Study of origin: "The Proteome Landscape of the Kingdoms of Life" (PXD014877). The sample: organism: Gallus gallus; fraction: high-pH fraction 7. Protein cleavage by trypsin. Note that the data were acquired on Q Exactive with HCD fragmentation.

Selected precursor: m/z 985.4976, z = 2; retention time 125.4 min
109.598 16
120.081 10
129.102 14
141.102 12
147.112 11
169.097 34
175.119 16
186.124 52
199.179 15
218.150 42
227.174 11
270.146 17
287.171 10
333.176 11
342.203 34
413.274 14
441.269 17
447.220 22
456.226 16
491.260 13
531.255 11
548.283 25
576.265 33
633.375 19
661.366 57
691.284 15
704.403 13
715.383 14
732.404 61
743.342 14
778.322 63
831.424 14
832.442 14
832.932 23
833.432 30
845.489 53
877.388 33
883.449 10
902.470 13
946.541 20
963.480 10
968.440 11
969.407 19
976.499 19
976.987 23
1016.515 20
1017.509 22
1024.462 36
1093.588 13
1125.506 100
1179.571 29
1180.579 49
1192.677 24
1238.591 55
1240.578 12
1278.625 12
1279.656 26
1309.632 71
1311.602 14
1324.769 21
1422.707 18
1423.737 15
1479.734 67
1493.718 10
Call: FGTK(+57.02)GLAITFVSDENDAK (confidence 85%)
Modified residues: carbamidomethylation on K4 | Calculated monoisotopic mass: 1968.9793 Da | Explained intensity: 63% | Measured neutral mass: 1968.981 Da
Ions assigned:
120.081 → imm(F)
129.102 → y1-H2O
147.112 → y1
218.150 → y2
287.171 → int TK(+57.02)
333.176 → y3
447.220 → y4
491.260 → b4
531.255 → b5-NH3
548.283 → b5
576.265 → y5
633.375 → a6
661.366 → b6
691.284 → y6
715.383 → b7-NH3
732.404 → b7
778.322 → y7
832.932 → y15 2+
833.432 → y15 2+ M+1
845.489 → b8
877.388 → y8
883.449 → y16 2+
946.541 → b9
976.499 → p-H2O 2+
976.987 → p-NH3 2+
1024.462 → y9
1093.588 → b10
1125.506 → y10
1192.677 → b11
1238.591 → y11
1309.632 → y12
1422.707 → y13
1479.734 → y14